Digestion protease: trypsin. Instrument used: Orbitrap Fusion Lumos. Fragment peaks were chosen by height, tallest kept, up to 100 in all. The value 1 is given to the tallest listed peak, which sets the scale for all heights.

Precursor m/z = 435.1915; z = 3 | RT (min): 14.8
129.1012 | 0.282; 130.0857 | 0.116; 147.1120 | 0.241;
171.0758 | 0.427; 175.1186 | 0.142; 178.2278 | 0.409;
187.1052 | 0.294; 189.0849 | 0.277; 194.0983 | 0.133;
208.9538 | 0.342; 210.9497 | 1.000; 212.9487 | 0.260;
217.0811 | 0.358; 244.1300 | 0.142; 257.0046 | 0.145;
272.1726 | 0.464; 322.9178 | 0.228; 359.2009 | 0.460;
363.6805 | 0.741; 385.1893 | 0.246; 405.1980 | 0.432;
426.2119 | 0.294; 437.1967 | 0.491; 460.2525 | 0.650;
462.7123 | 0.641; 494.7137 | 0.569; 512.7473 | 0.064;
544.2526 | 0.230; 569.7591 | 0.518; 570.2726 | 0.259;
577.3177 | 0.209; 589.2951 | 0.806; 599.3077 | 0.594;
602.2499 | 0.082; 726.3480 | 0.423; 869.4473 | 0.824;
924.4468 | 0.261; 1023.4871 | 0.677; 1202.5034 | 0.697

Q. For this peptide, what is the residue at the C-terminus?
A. R, arginine.

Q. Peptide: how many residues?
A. It contains 11 residues.

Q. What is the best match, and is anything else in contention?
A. TDVDM[Oxidation]HETPSR
Match probability: 0.99

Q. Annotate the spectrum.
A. 175.1186 y1, 189.0849 a2, 217.0811 b2, 359.2009 y3, 363.6805 y6^2, 405.1980 y7-CH4SO^2, 437.1967 y7^2, 460.2525 y4, 462.7123 y8-CH4SO^2, 494.7137 y8^2, 544.2526 y9^2, 589.2951 y5, 726.3480 y6, 1023.4871 y9-CH4SO, 1202.5034 y10